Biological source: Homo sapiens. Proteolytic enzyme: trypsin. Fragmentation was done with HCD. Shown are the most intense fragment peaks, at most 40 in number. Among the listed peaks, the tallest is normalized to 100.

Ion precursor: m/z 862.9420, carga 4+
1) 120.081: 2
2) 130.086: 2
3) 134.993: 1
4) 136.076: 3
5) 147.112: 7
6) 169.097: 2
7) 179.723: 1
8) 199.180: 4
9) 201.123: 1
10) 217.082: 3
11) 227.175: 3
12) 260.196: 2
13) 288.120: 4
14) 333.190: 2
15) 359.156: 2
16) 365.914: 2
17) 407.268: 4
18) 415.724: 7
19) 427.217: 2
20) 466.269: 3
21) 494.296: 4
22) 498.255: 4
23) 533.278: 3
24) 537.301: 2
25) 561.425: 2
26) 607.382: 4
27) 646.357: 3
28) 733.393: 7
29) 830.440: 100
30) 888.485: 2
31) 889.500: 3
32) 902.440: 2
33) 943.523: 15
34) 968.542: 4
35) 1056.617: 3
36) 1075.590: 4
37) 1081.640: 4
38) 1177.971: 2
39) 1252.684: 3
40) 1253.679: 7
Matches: {"LLSYQTSLVSDGETWHVMGISSLLPSLEAWK at M+1": "good, 90%"}
Modified residues: none
Molecular formula: C157H243N37O48S
Intensity explained: 74%
Bond coverage: 9 of 30
From protein: D-3-phosphoglycerate dehydrogenase (PHGDH, O43175)
Position in protein: 492-522
Measured neutral mass: 3447.739 Da (M+1 peak)
Labelled peaks: 147.112 (y1), 333.190 (y2), 533.278 (y4), 646.357 (y5), 733.393 (y6), 830.440 (y7), 415.724 (y7²⁺), 943.523 (y8), 1056.617 (y9), 227.175 (b2), 130.086 (y1-NH3), 888.485 (b8-H2O), 199.180 (a2), 201.123 (int LS), 288.120 (int GET), 359.156 (int VSDG), 427.217 (int PSLE), 498.255 (int PSLEA), 136.076 (Imm-Y)